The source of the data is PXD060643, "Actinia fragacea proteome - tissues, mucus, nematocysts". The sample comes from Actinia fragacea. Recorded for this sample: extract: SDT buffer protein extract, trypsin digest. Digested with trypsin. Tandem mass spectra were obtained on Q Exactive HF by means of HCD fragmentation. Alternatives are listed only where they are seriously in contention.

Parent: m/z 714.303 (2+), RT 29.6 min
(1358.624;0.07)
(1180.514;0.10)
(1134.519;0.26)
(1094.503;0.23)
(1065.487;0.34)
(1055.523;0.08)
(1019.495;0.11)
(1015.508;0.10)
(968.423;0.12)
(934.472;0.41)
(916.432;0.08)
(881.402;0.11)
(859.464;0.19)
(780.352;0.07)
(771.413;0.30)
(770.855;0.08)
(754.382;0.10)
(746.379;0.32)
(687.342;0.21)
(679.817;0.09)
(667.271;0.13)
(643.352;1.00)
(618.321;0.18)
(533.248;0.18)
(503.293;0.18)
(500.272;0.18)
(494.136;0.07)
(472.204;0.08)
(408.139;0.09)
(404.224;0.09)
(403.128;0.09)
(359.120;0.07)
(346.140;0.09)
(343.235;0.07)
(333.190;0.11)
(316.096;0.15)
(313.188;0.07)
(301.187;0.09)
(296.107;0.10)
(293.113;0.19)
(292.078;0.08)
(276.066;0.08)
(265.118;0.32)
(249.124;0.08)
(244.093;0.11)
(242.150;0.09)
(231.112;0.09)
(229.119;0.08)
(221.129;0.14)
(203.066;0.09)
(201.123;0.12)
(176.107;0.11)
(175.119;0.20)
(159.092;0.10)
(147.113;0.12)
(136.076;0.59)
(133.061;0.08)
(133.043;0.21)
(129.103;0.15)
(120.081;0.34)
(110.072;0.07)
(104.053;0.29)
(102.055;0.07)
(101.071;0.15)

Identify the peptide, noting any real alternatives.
{"DSMC[Carbamidomethyl]YQPNVASR": "90%"}

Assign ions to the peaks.
175.119 -> y1; 333.190 -> y3; 643.352 -> y6; 771.413 -> y7; 934.472 -> y8; 1094.503 -> y9; 203.066 -> b2; 494.136 -> b4; 754.382 -> y7-NH3; 316.096 -> b3-H2O; 101.071 -> immonium Q; 104.053 -> immonium M; 133.043 -> immonium C(cam); 136.076 -> immonium Y

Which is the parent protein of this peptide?
Uncharacterized protein LOC116306019 (LOC116306019, A0A6P8J194, Actinia tenebrosa), residues 271 to 282 (shared; other genes: 1).

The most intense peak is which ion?
At m/z 643.352: y6, corresponding to the last 6 residues (PNVASR), charge 1+.

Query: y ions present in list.
y1, y3, y6, y7, y8 and y9.

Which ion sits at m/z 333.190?
The ion at m/z 333.190 is y3, corresponding to the last 3 residues (ASR), charge 1+.